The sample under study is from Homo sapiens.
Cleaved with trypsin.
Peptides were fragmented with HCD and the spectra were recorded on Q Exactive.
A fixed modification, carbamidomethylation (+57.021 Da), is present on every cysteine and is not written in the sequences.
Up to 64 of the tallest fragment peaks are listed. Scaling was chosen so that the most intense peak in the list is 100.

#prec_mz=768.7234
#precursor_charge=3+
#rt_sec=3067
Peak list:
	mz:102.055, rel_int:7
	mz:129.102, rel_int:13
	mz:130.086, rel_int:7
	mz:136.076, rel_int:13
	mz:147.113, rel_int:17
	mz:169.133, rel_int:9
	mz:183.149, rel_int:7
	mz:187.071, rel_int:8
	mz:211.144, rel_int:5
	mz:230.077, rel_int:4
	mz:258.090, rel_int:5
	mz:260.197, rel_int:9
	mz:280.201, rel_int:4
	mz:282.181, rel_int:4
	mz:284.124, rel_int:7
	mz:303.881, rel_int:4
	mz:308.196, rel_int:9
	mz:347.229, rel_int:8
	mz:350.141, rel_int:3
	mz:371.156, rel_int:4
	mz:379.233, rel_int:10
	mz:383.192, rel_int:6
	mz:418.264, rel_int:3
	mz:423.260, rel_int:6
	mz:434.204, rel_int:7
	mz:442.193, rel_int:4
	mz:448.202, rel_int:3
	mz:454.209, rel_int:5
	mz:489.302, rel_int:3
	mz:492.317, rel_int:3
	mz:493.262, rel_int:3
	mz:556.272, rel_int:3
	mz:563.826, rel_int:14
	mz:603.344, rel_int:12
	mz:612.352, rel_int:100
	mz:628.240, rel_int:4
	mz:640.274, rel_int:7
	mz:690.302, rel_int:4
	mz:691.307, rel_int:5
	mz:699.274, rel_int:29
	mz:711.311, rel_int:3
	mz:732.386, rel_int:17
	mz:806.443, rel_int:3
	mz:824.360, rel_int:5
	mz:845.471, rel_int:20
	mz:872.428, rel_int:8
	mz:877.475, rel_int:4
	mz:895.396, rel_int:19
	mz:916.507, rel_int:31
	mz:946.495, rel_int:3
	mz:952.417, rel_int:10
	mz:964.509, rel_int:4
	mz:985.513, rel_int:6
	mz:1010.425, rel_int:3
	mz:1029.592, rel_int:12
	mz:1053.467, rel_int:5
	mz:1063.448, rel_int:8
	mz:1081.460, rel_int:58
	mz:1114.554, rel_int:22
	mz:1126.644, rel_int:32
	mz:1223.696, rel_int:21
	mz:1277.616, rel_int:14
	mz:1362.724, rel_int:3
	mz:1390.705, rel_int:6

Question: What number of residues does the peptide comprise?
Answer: 23 residues.

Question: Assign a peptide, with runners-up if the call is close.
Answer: APGESPCPVGEPPLALENAASLK (98%)

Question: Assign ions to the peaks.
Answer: 612.352 y12^2+, 1081.460 b11, 1126.644 y11, 916.507 y9, 699.274 b7, 1223.696 y12, 845.471 y8, 895.396 b9, 732.386 y7, 147.113 y1, 563.826 y11^2+, 129.102 y1-H2O, 1029.592 y10, 603.344 y6, 952.417 b10, 379.233 internal-PPLA, 260.197 y2, 308.196 internal-PPL, 347.229 y3, 1063.448 b11-H2O, 187.071 internal-GE, 102.055 Imm-E, 130.086 y1-NH3, 183.149 internal-PL-CO, 640.274 internal-PCPVGE, 284.124 internal-PGE, 383.192 internal-PVGE, 258.090 internal-PC, 1053.467 a11, 211.144 internal-PL, 454.209 internal-PCPV, 628.240 internal-PGESPC, 282.181 internal-PLA, 442.193 b5, 371.156 internal-PGES, 418.264 y4, 492.317 internal-PPLAL, 489.302 y5
Probably mixed in: GMLREDAVLEYLK (2+, m/z 768.91): 423.260 y3, 872.428 b8, 985.513 b9, 1114.554 b10, 1277.616 b11, 1390.705 b12